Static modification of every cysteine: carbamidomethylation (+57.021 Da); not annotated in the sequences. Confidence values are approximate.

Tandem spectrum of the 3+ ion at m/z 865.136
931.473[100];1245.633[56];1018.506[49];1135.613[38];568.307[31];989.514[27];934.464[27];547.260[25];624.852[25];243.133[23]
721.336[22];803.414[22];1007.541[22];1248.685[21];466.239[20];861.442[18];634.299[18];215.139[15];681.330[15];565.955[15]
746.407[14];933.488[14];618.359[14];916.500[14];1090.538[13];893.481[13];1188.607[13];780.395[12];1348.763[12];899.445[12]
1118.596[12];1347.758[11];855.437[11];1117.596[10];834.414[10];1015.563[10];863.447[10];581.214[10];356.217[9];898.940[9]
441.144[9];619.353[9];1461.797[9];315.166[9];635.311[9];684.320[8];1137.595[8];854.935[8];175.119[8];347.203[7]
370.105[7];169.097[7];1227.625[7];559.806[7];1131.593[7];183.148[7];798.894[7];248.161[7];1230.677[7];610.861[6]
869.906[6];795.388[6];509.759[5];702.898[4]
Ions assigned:
248.161: y2
634.299: y6
721.336: y7
834.414: y8
931.473: y9
466.239: y9²⁺
1018.506: y10
509.759: y10²⁺
1131.593: y11
1188.607: y12
1245.633: y13
893.481: y18²⁺
243.133: b2
356.217: b3
1007.541: b9
1135.613: b10
568.307: b10²⁺
1248.685: b11
624.852: b11²⁺
1347.758: b12
702.898: b13²⁺
1461.797: b14
1227.625: y13-H2O
1117.596: b10-H2O
1118.596: b10-NH3
559.806: b10-NH3²⁺
1230.677: b11-H2O
215.139: a2
315.166: internal-VSQ
1348.763: b12 13C
Best hit: ELLVSQHTVQLVGGLSPLSSPSDTK via the M+1 peak 90%
Modified residues: none
Molecular formula: C113H190N30O39
Intensity explained: 59%
Observed mass: 2592.386 Da (M+1 peak)
Stretches of unproven order: E1-L2, V4-H7, T8-V9, S20-D23, T24-K25

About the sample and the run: The sample was obtained from Homo sapiens. Recorded for this sample: strain: NB4; material: cells; medium: RPMI-1640; method: label-free nanoLC-MS/MS, Q Exactive, Top10 HCD. The enzyme used for digestion was trypsin. The fragments were produced by HCD.